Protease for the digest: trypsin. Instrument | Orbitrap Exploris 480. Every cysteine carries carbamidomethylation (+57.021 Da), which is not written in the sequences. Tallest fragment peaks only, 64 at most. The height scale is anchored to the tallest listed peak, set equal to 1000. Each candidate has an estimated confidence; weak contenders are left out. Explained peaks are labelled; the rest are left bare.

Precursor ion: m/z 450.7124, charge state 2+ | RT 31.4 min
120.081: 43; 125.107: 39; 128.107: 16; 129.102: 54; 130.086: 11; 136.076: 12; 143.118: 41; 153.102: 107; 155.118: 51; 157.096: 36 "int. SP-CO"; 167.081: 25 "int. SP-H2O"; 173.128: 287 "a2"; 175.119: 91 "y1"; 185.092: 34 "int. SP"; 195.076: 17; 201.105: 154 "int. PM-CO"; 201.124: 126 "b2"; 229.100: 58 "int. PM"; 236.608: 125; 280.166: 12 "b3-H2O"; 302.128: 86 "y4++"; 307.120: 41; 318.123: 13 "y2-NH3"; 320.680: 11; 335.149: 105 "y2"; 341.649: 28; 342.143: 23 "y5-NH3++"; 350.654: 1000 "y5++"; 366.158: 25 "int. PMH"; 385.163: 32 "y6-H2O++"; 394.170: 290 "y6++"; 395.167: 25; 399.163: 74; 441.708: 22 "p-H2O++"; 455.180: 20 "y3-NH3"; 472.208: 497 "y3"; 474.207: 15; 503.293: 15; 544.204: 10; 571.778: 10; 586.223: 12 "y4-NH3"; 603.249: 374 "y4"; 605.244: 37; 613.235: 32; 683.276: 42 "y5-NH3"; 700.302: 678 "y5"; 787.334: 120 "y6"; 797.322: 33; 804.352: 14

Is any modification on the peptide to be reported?
The answer is no.

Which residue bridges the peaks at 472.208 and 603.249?
Gap of 131.041 observed, consistent with residue mass 131.040 for methionine (M).

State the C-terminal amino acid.
R = arginine.

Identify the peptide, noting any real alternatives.
LSPMHCR, probability 0.99